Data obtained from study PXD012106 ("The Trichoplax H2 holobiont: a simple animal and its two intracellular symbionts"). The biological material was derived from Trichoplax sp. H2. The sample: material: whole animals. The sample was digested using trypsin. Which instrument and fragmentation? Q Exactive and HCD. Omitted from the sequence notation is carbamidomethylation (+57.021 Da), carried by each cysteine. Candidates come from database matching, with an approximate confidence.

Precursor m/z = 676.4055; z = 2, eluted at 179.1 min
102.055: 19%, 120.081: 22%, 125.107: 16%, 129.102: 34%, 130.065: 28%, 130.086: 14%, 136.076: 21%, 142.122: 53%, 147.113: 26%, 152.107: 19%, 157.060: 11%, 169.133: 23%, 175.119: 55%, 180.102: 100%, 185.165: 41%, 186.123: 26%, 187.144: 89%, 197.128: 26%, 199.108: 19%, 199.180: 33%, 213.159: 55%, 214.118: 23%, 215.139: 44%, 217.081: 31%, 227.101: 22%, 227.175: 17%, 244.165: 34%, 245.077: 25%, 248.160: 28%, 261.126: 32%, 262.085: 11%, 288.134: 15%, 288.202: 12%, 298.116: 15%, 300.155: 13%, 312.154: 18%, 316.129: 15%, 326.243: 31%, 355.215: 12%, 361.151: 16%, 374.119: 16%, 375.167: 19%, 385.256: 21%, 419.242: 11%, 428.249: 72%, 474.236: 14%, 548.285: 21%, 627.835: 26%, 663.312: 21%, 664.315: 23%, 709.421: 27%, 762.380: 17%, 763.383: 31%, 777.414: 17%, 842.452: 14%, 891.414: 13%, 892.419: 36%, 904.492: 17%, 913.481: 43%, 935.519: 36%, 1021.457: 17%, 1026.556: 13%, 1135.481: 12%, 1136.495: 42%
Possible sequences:
- LVLIANNTQPIR | almost certain
Mods: none
Chemical formula: C60H106N18O17
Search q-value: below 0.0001
Neutral mass: 1350.796 Da
Ion assignments:
m/z 175.119: y1
m/z 185.165: a2
m/z 213.159: b2
m/z 288.202: y2
m/z 326.243: b3
m/z 385.256: y3
m/z 842.452: y7
m/z 913.481: y8